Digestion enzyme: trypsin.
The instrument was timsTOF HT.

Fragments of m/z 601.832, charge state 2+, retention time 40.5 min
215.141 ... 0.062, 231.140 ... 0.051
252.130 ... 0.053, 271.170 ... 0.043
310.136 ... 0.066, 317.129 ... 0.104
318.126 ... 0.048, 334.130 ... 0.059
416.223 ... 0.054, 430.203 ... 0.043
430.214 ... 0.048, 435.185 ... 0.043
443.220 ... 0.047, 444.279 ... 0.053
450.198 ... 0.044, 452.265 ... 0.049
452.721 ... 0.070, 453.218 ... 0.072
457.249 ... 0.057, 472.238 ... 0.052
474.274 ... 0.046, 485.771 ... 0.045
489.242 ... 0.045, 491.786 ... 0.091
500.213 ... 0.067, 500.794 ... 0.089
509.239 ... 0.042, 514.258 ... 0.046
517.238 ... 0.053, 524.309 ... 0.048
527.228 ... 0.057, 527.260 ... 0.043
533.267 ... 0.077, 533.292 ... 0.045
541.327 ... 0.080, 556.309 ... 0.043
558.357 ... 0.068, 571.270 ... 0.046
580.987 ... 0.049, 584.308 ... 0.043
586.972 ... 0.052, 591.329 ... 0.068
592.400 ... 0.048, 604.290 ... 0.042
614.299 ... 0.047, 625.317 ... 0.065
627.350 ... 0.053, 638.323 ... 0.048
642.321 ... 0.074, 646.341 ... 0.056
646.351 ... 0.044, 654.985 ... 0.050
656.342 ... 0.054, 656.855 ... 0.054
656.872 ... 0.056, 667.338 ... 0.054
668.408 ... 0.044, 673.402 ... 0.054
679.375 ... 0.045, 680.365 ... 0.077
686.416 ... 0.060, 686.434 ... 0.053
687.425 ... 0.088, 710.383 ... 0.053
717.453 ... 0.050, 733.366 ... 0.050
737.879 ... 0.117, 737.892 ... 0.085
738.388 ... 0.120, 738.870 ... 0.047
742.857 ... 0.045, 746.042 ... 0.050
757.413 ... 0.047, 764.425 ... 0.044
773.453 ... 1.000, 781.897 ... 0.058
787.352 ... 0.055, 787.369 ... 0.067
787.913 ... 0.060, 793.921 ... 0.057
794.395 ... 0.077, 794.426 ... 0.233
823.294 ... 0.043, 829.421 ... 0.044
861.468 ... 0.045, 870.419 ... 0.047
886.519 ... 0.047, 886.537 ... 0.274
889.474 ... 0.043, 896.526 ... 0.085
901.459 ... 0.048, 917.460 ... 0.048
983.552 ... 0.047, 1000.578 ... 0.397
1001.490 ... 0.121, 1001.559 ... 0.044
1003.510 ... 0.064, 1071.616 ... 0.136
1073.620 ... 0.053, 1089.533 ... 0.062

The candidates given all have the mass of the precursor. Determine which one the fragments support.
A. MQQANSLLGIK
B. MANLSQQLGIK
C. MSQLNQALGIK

MANLSQQLGIK, listed as B. b and y ions matched to peaks: 1 for A, 10 for B and 1 for C.

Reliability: high, 99%
Labelled peaks:
y5-NH3++	271.170
b3	317.129
b4	430.214
y9-H2O++	491.786
b5-NH3	500.213
y9++	500.794
b5	517.238
y5-NH3	541.327
y5	558.357
y6	686.416
y7	773.453
y8	886.537
y9-NH3	983.552
y9	1000.578
y10	1071.616